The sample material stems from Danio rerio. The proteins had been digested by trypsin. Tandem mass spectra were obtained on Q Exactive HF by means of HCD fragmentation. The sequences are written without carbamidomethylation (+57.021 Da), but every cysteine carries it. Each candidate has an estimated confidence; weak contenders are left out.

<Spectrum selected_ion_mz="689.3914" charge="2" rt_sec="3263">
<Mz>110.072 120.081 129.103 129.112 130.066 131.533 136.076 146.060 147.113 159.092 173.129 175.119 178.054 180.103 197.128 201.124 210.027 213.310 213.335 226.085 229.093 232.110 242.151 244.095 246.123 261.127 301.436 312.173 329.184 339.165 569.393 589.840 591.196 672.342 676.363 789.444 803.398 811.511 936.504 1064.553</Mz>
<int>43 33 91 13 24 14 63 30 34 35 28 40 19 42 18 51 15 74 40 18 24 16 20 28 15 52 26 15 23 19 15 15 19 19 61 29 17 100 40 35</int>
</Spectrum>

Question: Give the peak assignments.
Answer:
y1 +R: 175.119
y2 +H: 312.173
y5 +HQV: 676.363
y6 +I: 789.444
y7 +F: 936.504
b2 +SL: 201.124
a2: 173.129
H immonium: 110.072
F immonium: 120.081
R immonium: 129.112

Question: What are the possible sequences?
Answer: SLLQFIHQVHR
Est. probability: 99%

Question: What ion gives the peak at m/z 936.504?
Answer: mz=936.504; ion=y7; description=the last 7 residues (FIHQVHR), charge 1+